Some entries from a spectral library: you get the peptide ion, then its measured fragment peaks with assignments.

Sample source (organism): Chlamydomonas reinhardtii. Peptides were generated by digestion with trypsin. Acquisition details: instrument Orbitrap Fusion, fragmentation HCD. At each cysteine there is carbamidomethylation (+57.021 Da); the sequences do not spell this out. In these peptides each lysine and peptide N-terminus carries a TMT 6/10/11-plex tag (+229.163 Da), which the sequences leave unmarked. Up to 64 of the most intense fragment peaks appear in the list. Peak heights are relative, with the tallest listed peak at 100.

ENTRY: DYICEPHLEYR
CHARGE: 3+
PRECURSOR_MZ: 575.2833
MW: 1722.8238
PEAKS
102.055, 10 [Imm-E]; 110.071, 12 [Imm-H]; 133.043, 26 [Imm-C(cam)]
136.076, 12 [Imm-Y]; 173.477, 12; 175.119, 26 [y1]
200.139, 7; 207.125, 15 [PH-CO internal]; 230.170, 28 [whole tag]
235.119, 25 [PH internal]; 290.081, 6 [CE internal]; 301.245, 7
338.183, 42 [y2]; 345.198, 18 [b1]; 345.687, 8
359.188, 31 [y5 2+]; 376.275, 16; 407.715, 46 [y6 2+]
463.309, 14; 467.226, 25 [y3]; 477.325, 7
480.267, 9 [a2]; 483.292, 24; 508.262, 65 [b2]
529.316, 7; 533.255, 7; 539.359, 15
540.805, 7; 541.798, 24; 542.799, 67
543.318, 41; 543.827, 26; 546.348, 17
558.772, 10; 569.276, 14 [parent-H2O 3+]; 569.954, 6
572.770, 17 [b7 2+]; 580.309, 79 [y4]; 593.351, 11 [a3]
615.374, 18; 620.350, 9; 621.346, 78 [b3]
645.416, 16; 648.272, 7; 690.367, 36
693.836, 14 [b9 2+]; 717.369, 51 [y5]; 753.380, 13 [a4]
757.430, 21; 781.377, 45 [b4]; 782.959, 10
783.454, 13; 783.940, 13; 784.467, 14
806.492, 9; 814.422, 100 [y6]; 819.404, 13
882.427, 25 [a5]; 910.421, 86 [b5]; 943.465, 11 [y7]
991.599, 13; 993.627, 16; 994.624, 22
1103.493, 18 [y8]
Reliability: 0.99

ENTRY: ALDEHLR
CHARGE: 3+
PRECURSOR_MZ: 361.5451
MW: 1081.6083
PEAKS
102.055, 5 [Imm-E]; 110.071, 70 [Imm-H]; 112.087, 3 [Imm-R-NH3]
115.087, 2; 116.071, 4; 156.113, 5
157.109, 2 [y1-H2O]; 157.133, 2; 158.093, 8 [y1-NH3]
166.061, 3; 173.150, 2; 173.470, 3
175.119, 57 [y1]; 176.082, 4; 176.159, 2
188.160, 2; 213.135, 40 [y3 2+]; 221.104, 19
223.156, 8 [HL-CO internal]; 230.171, 27 [whole tag]; 249.099, 22 [EH-H2O internal]
250.081, 2; 251.152, 7 [HL internal]; 253.166, 2
267.109, 7 [EH internal]; 268.651, 19 [y4-H2O 2+]; 270.192, 2 [y2-H2O]
271.177, 9 [y2-NH3]; 273.213, 21 [a1]; 277.657, 3 [y4 2+]
288.203, 82 [y2]; 298.188, 4; 300.207, 2
300.715, 2; 301.208, 65 [b1]; 355.541, 2 [parent-H2O 3+]
366.207, 2; 375.209, 2; 377.238, 3
380.195, 2 [EHL internal]; 382.137, 4 [DEH internal]; 386.298, 11 [a2]
390.225, 3; 408.237, 6 [y3-NH3]; 413.294, 2
414.292, 34 [b2]; 425.263, 34 [y3]; 431.318, 7
457.334, 9; 476.311, 4; 528.320, 4
529.319, 100 [b3]; 536.294, 7 [y4-H2O]; 554.306, 13 [y4]
564.329, 4; 565.346, 2; 566.346, 5
630.368, 11 [a4]; 640.361, 2; 651.322, 2 [y5-H2O]
652.310, 2 [y5-NH3]; 658.363, 17 [b4]; 669.333, 15 [y5]
782.419, 6 [y6]
Reliability: 0.99